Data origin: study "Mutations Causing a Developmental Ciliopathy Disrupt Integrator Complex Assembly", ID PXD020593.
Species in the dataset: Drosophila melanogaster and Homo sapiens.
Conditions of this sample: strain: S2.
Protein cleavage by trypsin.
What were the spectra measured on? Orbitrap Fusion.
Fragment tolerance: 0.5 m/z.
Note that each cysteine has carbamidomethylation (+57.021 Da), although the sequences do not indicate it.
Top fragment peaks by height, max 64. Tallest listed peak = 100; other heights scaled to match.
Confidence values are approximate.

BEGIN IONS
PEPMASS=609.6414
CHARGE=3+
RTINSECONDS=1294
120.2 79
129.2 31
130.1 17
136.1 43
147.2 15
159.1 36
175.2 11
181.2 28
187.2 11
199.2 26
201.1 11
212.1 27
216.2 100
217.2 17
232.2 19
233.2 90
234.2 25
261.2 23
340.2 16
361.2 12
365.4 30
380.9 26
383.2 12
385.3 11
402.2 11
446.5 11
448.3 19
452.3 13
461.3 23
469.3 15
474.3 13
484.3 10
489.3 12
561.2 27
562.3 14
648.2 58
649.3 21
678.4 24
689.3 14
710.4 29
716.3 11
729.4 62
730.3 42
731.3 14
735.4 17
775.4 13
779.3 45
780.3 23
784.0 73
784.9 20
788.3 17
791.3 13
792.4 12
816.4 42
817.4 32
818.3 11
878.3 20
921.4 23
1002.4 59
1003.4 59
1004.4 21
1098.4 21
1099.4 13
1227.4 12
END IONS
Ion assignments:
y1 +R: 175.2
y2 +G: 232.2
y3 +E: 361.2
y3^2: 181.2
y4 +I: 474.3
y5 +S: 561.2
y6 +S: 648.2
y7 +M: 779.3
y8 +V: 878.3
y10 +GY: 1098.4
y11 +E: 1227.4
y12^2 +K: 678.4
y13^2 +N: 735.4
y14^2 +P: 784.0
b2 +LF: 261.2
b6: 729.4
b6^2: 365.4
b3-H2O: 340.2
a2: 233.2
immonium F: 120.2
immonium Y: 136.1
y6 M+1: 649.3
y7 M+1: 780.3
y10 M+1: 1099.4
Best candidate: LFPNKEGYVMSSIEGR
Est. probability: 99%
Mods: none; Chemical formula: C81H127N21O25S; Theoretical neutral mass: 1825.9033 Da; Precursor mass error: -0.5 ppm; Explained intensity: 46%; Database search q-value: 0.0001; Neutral mass: 1825.902 Da; Order taken from the database: L1-F2, G7-Y8